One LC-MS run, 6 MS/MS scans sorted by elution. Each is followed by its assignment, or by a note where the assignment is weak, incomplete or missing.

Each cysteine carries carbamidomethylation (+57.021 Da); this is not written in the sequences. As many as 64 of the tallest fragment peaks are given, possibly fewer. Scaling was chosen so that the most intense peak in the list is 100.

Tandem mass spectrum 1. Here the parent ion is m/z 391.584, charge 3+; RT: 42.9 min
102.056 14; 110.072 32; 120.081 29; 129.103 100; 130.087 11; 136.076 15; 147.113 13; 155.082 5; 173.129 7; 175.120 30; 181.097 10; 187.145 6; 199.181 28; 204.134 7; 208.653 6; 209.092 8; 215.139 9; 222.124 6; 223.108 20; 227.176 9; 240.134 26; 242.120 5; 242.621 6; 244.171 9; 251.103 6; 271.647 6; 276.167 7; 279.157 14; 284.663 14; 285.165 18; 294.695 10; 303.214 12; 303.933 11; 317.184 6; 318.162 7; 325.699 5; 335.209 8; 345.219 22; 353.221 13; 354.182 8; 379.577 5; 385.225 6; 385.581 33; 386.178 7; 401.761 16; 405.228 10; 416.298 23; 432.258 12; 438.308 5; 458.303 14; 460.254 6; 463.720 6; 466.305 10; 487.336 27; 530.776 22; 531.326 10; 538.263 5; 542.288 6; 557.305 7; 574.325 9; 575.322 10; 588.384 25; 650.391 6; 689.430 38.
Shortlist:
#1 EKLITTALKR, probability 99%
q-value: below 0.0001
Measured neutral mass: 1171.730 Da
Fragment ions: 175.120 (y1); 303.214 (y2); 416.298 (y3); 208.653 (y3++); 487.336 (y4); 244.171 (y4++); 588.384 (y5); 294.695 (y5++); 689.430 (y6); 345.219 (y6++); 401.761 (y7++); 458.303 (y8++); 240.134 (b2-H2O); 353.221 (b3-H2O); 466.305 (b4-H2O); 102.056 (a1); 385.581 (prec-H2O+++)

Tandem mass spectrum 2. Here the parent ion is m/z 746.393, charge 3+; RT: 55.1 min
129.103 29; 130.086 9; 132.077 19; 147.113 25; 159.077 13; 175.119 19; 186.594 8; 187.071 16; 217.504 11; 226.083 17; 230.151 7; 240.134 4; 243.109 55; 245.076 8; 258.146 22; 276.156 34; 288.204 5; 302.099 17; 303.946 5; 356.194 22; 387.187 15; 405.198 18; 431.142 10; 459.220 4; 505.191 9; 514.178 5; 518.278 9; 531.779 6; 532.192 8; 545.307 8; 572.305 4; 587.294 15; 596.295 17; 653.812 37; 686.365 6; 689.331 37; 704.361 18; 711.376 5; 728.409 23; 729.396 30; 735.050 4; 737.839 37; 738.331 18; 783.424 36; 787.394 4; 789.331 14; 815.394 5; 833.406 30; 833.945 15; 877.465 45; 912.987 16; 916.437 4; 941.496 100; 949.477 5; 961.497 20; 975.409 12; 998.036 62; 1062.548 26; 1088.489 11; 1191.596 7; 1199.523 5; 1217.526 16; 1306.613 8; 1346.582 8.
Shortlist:
#1 NQLGASTPSRPQAEAALPTTAR, probability 90%
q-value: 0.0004
Measured neutral mass: 2236.157 Da
Fragment ions: 175.119 (y1); 545.307 (y5); 783.424 (y15++); 833.945 (y16++); 877.465 (y17++); 912.987 (y18++); 941.496 (y19++); 998.036 (y20++); 243.109 (b2); 356.194 (b3); 226.083 (b2-NH3)
Likely co-fragmented peptide: DADETKEWIEEK/2 at m/z 746.84, with 147.113 (y1); 187.071 (b2); 276.156 (y2); 302.099 (b3); 405.198 (y3); 431.142 (b4); 532.192 (b5); 704.361 (y5); 789.331 (b7); 833.406 (y6); 961.497 (y7); 975.409 (b8); 1062.548 (y8); 1088.489 (b9); 1191.596 (y9); 1306.613 (y10); 1346.582 (b11)

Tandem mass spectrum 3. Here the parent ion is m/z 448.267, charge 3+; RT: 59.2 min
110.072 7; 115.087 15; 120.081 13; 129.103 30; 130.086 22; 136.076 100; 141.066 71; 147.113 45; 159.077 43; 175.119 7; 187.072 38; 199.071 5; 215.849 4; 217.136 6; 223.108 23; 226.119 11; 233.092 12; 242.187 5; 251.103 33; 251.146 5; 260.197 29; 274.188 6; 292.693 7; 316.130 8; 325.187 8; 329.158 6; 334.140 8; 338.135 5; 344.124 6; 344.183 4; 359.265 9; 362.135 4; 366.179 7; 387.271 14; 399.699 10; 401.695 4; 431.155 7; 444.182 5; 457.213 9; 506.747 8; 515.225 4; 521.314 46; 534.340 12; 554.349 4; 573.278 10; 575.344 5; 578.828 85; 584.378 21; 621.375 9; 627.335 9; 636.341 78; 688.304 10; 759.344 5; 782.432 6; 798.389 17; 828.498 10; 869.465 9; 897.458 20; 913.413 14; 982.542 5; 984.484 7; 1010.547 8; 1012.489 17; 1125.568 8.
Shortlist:
#1 LHKLETSFLVR, probability 90%
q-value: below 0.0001
Measured neutral mass: 1341.779 Da
Fragment ions: 175.119 (y1); 274.188 (y2); 387.271 (y3); 534.340 (y4); 621.375 (b5); 110.072 (Imm-H); 120.081 (Imm-F)
Likely co-fragmented peptide: ADDGRPFPQVIK/3 at m/z 448.24, with 147.113 (y1); 187.072 (b2); 260.197 (y2); 359.265 (y3); 515.225 (b5); 584.378 (y5); 759.344 (b7); 828.498 (y7)

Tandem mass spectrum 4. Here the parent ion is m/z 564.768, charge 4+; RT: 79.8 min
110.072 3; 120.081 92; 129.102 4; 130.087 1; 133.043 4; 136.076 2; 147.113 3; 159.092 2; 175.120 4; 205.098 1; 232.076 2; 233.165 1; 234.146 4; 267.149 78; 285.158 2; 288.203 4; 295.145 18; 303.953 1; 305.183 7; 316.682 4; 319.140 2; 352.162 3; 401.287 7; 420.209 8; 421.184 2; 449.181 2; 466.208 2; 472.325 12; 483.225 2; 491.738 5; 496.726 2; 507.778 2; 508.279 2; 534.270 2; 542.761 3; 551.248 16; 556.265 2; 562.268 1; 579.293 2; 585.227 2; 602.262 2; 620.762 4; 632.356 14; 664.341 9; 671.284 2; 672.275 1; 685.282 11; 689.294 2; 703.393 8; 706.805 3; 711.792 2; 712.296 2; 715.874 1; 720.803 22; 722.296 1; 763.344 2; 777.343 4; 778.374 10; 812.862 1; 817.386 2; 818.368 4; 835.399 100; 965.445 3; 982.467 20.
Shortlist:
#1 IGTHNGTFHCDEALACALLR, probability 90%
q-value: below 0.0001
Measured neutral mass: 2255.043 Da
Fragment ions: 175.120 (y1); 288.203 (y2); 401.287 (y3); 472.325 (y4); 632.356 (y5); 316.682 (y5++); 703.393 (y6); 620.762 (b11++); 685.282 (b12++); 720.803 (b13++); 777.343 (b14++); 812.862 (b15++); 562.268 (b6-H2O); 711.792 (b13-H2O++); 110.072 (Imm-H); 120.081 (Imm-F); 133.043 (Imm-C(cam)); 712.296 (b13-H2O++ 13C)
Likely co-fragmented peptide: FFGNLMDASK/2 at m/z 565.27, with 147.113 (y1); 234.146 (y2); 295.145 (b2); 305.183 (y3); 420.209 (y4); 466.208 (b4); 551.248 (y5); 579.293 (b5); 778.374 (y7); 835.399 (y8); 982.467 (y9)

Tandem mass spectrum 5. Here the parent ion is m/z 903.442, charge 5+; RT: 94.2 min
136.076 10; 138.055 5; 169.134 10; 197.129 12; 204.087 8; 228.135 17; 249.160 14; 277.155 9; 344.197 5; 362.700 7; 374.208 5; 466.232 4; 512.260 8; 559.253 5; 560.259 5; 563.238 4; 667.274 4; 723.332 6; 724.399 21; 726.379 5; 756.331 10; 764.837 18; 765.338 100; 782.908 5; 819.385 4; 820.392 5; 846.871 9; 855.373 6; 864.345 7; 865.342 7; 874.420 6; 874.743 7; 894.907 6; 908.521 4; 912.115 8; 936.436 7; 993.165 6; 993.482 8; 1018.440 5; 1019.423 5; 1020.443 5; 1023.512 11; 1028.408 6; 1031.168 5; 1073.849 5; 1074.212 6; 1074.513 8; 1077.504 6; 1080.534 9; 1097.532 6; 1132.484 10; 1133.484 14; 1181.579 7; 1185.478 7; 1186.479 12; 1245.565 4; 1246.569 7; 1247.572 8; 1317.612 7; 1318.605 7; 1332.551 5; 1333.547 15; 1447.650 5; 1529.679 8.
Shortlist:
#1 RVYQDMNQPLSHYLVSSSHNTYLLEDQLTGPSSTEAYIR, probability 60%
Measured neutral mass: 4512.174 Da
Fragment ions: 1023.512 (y9); 512.260 (y9++); 1080.534 (y10); 1181.579 (y11); 874.420 (b22+++); 912.115 (b23+++); 1031.168 (b26+++); 1073.849 (b27+++); 1018.440 (b8-NH3); 136.076 (Imm-Y)
Likely co-fragmented peptide: IYPVFGTYWDNCNR/2 at m/z 902.91, with 277.155 (b2); 374.208 (b3); 563.238 (y4); 864.345 (y6); 1185.478 (y9); 1332.551 (y10)

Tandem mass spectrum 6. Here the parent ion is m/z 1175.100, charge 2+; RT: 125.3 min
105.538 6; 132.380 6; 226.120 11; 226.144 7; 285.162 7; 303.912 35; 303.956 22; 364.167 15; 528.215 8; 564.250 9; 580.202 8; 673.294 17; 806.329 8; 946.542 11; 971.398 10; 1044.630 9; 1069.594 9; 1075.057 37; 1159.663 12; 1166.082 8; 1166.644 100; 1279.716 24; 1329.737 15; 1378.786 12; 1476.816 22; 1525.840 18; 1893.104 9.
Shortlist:
#1 EMLGDFMFVIPALQVAHFQR, probability 90%
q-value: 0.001
Measured neutral mass: 2348.185 Da
Fragment ions: 1069.594 (y9); 1166.644 (y10); 1279.716 (y11); 1378.786 (y12); 1525.840 (y13); 971.398 (b8); 528.215 (b5-H2O); 806.329 (b7-H2O); 1166.082 (prec-H2O++)

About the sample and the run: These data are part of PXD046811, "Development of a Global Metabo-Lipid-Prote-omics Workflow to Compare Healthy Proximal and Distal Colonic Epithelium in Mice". Organism of origin: Mus musculus. Sample conditions: genotype: wild type; health: healthy. Proteins were digested with trypsin. Mass spectrometer: Q Exactive HF-X. Fragmentation method: HCD.